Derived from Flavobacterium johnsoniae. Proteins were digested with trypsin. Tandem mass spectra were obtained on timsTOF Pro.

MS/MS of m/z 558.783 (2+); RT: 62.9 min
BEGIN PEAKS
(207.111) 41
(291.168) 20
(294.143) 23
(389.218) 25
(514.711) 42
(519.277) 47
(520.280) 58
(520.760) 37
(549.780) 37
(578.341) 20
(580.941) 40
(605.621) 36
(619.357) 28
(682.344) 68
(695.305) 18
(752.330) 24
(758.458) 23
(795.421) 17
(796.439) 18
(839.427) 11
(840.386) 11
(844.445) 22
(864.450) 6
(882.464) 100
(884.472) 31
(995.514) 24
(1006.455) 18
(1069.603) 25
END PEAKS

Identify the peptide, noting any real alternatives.
  SFSLYDISGK, near certain, 99%

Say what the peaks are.
a2 207.111
y3 291.168
a3 294.143
y7-18^2+ 389.218
y5 519.277
precursor-18^2+ 549.780
y6 682.344
b6-18 695.305
y7 795.421
y8-18 864.450
y8 882.464

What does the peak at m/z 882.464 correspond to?
At m/z 882.464: y8, corresponding to the last 8 residues (SLYDISGK), charge 1+.

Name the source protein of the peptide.
Por secretion system C-terminal sorting domain-containing protein (SAMN05444388_104289, A0A1M5MS65), residues 541 to 550.

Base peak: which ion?
The identity of the m/z 882.464 peak is y8: the last 8 residues (SLYDISGK), charge 1+.